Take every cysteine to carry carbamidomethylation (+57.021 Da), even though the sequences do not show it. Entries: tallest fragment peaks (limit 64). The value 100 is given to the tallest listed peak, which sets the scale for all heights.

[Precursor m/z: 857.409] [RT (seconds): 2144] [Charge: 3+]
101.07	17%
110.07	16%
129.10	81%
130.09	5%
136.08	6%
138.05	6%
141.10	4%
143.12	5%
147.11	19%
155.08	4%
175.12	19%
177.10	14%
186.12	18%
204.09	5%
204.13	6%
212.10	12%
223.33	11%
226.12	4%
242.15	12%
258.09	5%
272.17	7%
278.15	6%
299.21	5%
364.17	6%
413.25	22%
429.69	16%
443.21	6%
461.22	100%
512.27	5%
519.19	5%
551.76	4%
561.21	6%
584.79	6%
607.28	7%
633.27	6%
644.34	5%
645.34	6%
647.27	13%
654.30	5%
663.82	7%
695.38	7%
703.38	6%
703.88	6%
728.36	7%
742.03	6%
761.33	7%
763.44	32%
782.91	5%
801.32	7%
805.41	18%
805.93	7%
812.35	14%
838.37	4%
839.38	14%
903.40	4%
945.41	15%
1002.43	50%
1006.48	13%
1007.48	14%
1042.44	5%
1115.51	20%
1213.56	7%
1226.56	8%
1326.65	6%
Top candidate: IGKNPGQTCEQLQLGSPNGEPCGK isolated at M+1
Reliability: probable, 85%
PTMs: only the fixed ones; Chemical formula: C105H173N33O38S2; Calculated monoisotopic mass: 2568.2061 Da; Matched intensity: 62%; Backbone bonds with an ion: 15 of 23; Protein match: Integrin alpha-4 (ITGA4, P13612); Observed mass: 2569.205 Da (M+1 peak); Order not fixed by the main ion series: I1-K3, P5-Q7, T8-Q11, G19-E20
Labelled peaks: 147.11 (y1) | 204.13 (y2) | 364.17 (y3) | 461.22 (y4) | 647.27 (y6) | 761.33 (y7) | 429.69 (y8 2+) | 945.41 (y9) | 1002.43 (y10) | 1115.51 (y11) | 299.21 (b3) | 413.25 (b4) | 695.38 (b7) | 1213.56 (b11) | 607.28 (b11 2+) | 1326.65 (b12) | 663.82 (b12 2+) | 129.10 (y1-H2O) | 130.09 (y1-NH3) | 186.12 (y2-H2O) | 1226.56 (y12-NH3) | 141.10 (b3-H2O 2+) | 143.12 (a2) | 155.08 (internal PG) | 212.10 (internal NP) | 242.15 (internal QL) | 258.09 (internal PC) | 519.19 (internal QTCE) | 101.07 (imm. Q)

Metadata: Biological source: Homo sapiens. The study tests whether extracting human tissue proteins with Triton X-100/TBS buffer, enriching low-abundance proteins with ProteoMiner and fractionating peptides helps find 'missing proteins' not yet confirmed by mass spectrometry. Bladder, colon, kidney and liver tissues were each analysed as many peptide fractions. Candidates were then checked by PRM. Experimental condition: material: liver tissue; method: LC-MS/MS, Q Exactive HF. enzyme=trypsin. Ion dissociation was performed by HCD.